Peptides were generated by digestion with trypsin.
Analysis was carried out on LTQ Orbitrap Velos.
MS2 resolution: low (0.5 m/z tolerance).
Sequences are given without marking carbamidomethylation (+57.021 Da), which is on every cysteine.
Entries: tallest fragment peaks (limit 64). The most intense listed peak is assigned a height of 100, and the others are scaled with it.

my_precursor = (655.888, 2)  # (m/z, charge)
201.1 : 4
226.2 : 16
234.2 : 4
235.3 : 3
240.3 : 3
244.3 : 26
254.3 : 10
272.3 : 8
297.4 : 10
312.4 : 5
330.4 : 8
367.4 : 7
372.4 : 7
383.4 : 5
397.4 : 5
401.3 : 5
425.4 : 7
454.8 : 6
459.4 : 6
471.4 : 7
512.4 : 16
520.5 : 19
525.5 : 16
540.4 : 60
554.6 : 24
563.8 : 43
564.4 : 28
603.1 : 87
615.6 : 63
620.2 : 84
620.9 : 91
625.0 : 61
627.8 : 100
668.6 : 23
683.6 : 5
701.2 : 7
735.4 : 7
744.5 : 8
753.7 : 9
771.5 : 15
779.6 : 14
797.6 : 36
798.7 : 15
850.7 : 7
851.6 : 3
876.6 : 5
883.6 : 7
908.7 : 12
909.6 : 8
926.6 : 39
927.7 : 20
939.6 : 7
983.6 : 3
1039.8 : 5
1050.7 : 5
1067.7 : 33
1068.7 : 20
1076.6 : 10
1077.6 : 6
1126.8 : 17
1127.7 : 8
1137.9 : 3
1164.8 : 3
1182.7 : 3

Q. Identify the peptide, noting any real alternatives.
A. ALSIEEKPAKPK
Certainty: high

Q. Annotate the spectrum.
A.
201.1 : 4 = none
226.2 : 16 = y2-H2O
234.2 : 4 = none
235.3 : 3 = none
240.3 : 3 = none
244.3 : 26 = y2 or a3
254.3 : 10 = b3-H2O
272.3 : 8 = b3
297.4 : 10 = none
312.4 : 5 = none
330.4 : 8 = none
367.4 : 7 = b4-H2O
372.4 : 7 = y3
383.4 : 5 = none
397.4 : 5 = none
401.3 : 5 = none
425.4 : 7 = y4-H2O
454.8 : 6 = none
459.4 : 6 = none
471.4 : 7 = none
512.4 : 16 = none
520.5 : 19 = y9 2+
525.5 : 16 = none
540.4 : 60 = y5
554.6 : 24 = none
563.8 : 43 = y10 2+
564.4 : 28 = none
603.1 : 87 = none
615.6 : 63 = none
620.2 : 84 = none
620.9 : 91 = none
625.0 : 61 = none
627.8 : 100 = none
668.6 : 23 = y6
683.6 : 5 = none
701.2 : 7 = none
735.4 : 7 = none
744.5 : 8 = none
753.7 : 9 = none
771.5 : 15 = b7
779.6 : 14 = y7-H2O
797.6 : 36 = y7
798.7 : 15 = y7 isotope
850.7 : 7 = b8-H2O
851.6 : 3 = none
876.6 : 5 = none
883.6 : 7 = none
908.7 : 12 = y8-H2O
909.6 : 8 = none
926.6 : 39 = y8
927.7 : 20 = y8 isotope
939.6 : 7 = b9
983.6 : 3 = none
1039.8 : 5 = none
1050.7 : 5 = b10-NH3
1067.7 : 33 = b10
1068.7 : 20 = b10 isotope
1076.6 : 10 = none
1077.6 : 6 = none
1126.8 : 17 = y10
1127.7 : 8 = y10 isotope
1137.9 : 3 = none
1164.8 : 3 = b11
1182.7 : 3 = none

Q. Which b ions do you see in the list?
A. b3, b7, b9, b10 and b11.

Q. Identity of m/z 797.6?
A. The ion observed at m/z 797.6 is y7. It represents the last 7 residues (EKPAKPK), charge 1+.

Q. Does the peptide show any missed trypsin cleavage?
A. No site was missed.